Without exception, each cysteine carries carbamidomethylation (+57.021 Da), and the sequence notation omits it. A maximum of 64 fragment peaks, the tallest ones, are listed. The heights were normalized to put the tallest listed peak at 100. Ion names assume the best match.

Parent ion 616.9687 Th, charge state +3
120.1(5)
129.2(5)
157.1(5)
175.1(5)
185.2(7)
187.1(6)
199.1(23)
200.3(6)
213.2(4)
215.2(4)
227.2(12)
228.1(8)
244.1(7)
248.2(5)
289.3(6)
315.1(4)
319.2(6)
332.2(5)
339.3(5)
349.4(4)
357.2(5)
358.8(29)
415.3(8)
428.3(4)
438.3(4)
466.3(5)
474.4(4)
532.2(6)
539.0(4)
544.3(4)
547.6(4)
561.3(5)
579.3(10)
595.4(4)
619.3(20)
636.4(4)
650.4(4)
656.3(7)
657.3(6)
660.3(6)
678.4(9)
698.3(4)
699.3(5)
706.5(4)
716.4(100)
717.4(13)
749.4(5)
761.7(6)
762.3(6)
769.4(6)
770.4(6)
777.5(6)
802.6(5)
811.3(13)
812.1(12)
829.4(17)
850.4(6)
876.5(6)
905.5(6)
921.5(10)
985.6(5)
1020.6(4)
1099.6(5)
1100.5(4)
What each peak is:
175.1  y_1 +R
289.3  y_2 +N
532.2  y_4 +NE
619.3  y_5 +S
716.4  y_6 +P
358.8  y_6^2+
829.4  y_7 +L
415.3  y_7^2+
985.6  y_9 +GV
248.2  b_2 +SC
319.2  b_3 +A
466.3  b_4 +F
579.3  b_5 +L
678.4  b_6 +V
749.4  b_7 +A
921.5  b_9 +DG
1020.6  b_10 +V
157.1  y_1-H2O
698.3  y_6-H2O
699.3  y_6-NH3
561.3  b_5-H2O
660.3  b_6-H2O
120.1  F immonium
717.4  y_6 isotope
Leading candidate: SCAFLVADGVLPSNENR
Match probability: 0.99
Elemental formula: C78H125N23O27S | Theoretical neutral mass: 1847.8836 Da | Error: +0.4 ppm | Matched intensity: 55% | Bonds covered: 14 of 16 | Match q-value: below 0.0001 | Residues the ladder does not order: S1-C2, N14-E15

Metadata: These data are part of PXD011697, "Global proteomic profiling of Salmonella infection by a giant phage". Experimental condition: organism: Salmonella enterica serovar Typhimurium; material: cells; medium: M9CA medium with glucose. The peptides come from proteins digested with trypsin. Spectra were acquired on Orbitrap Fusion Lumos. Fragment m/z values are accurate only to about 0.5.